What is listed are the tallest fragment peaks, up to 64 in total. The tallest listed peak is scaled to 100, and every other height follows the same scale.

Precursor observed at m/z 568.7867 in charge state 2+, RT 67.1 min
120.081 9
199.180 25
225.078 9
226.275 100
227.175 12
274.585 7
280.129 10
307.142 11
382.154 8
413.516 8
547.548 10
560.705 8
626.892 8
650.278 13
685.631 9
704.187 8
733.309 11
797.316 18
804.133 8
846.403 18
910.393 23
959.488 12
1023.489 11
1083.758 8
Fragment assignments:
mz,ion
307.142,y2
650.278,y5
797.316,y6
910.393,y7
1023.489,y8
227.175,b2
846.403,y7-CH4SO
959.488,y8-CH4SO
199.180,a2
Best hit: ILLM(ox)DDLC(cam)K
Match confidence: 99%
Modified residues: oxidation on M4 and carbamidomethylation on C8; Elemental formula: C48H85N11O16S2; Precursor mass error: -2.5 ppm; Share of listed intensity explained: 39%; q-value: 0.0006; Neutral mass: 1135.559 Da; Residues the ladder does not order: D5-L7, C8-K9

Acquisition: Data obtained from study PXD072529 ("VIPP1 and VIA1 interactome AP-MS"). Species in the dataset: Synechocystis sp. PCC 6803 and Chlamydomonas reinhardtii. Conditions of this sample: extract: co-immunoprecipitation eluate, in-gel trypsin digest. enzyme=trypsin. Precursors were fragmented using HCD.